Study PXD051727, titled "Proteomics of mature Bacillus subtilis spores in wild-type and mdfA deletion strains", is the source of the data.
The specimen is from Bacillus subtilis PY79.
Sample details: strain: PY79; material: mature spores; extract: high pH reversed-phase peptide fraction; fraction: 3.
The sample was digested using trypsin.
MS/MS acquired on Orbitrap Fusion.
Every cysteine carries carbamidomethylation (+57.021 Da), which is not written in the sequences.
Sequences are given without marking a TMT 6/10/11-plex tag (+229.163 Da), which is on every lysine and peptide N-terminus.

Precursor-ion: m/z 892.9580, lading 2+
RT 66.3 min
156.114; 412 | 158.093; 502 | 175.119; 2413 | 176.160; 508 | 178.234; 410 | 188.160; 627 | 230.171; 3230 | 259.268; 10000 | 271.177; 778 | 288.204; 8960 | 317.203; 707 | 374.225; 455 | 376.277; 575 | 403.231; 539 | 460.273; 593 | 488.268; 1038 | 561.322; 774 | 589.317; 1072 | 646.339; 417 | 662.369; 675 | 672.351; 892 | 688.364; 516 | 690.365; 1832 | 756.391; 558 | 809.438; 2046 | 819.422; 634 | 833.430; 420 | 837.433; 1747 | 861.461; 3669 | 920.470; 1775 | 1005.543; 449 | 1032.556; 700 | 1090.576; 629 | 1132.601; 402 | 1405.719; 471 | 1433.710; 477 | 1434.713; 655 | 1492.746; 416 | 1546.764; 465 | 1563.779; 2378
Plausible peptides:
#1 SGNTTFM[Oxidation]IGVEDIR (very high, 99%)
Calculated mass: 1783.8977 Da; Error: +2.1 ppm; Matched intensity: 60%; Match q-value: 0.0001; Organism: Bacillus subtilis; Order not shown by the fragments: M7-I8, G9-E11
Fragment annotation: 158.093 = y1-NH3, 175.119 = y1, 230.171 = tag ion, 271.177 = y2-NH3, 288.204 = y2, 317.203 = b1, 374.225 = b2, 403.231 = y3, 460.273 = a3, 488.268 = b3, 561.322 = a4, 589.317 = b4, 662.369 = a5, 672.351 = b5-H2O, 688.364 = y6, 690.365 = b5, 809.438 = a6, 819.422 = b6-H2O, 837.433 = b6, 920.470 = b7-CH4SO, 1090.576 = b9-CH4SO, 1132.601 = y10-CH4SO, 1433.710 = b12-CH4SO, 1434.713 = b12-CH4SO M+1